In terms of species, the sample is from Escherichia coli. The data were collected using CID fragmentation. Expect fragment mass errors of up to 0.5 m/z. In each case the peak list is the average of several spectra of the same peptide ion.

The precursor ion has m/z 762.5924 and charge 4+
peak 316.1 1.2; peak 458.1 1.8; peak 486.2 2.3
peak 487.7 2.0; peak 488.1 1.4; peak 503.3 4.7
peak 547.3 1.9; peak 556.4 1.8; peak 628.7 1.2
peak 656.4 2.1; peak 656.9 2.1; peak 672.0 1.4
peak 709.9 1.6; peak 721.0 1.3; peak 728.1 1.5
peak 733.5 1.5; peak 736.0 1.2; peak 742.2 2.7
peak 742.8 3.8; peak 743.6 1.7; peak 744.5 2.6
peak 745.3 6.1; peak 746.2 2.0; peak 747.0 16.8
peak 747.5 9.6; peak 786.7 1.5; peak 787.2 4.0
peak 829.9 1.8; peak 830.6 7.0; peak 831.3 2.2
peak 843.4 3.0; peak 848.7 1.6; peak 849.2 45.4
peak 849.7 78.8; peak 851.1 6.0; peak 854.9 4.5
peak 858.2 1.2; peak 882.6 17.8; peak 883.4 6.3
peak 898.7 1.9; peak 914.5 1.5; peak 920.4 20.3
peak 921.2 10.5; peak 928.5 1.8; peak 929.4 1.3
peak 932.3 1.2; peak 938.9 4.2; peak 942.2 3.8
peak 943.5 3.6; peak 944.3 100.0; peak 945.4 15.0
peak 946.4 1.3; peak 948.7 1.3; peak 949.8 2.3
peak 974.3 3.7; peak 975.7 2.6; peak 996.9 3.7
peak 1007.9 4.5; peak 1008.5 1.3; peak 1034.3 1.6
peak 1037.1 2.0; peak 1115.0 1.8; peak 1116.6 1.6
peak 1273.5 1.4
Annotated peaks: 974.3 -> y10 | 487.7 -> y10++ | 656.4 -> y13++ +AEH | 849.2 -> y24+++ | 920.4 -> y26+++ +NV | 745.3 -> y8-NH3 | 747.5 -> y15-H2O++ | 486.2 -> b5-NH3 | 746.2 -> y8-NH3 13C
Rank 1: AM[+15.9949]ANVGEMTLMSHFAEAEHPDGISGAMAR (confidence 0.95)
Formula: C126H199N37O43S4
Calculated mass: 3046.3405 Da
Bonds covered: 4 of 28
Order not fixed by the main ion series: A1-A3, N4-V5, G6-E16, A17-H19, P20-R29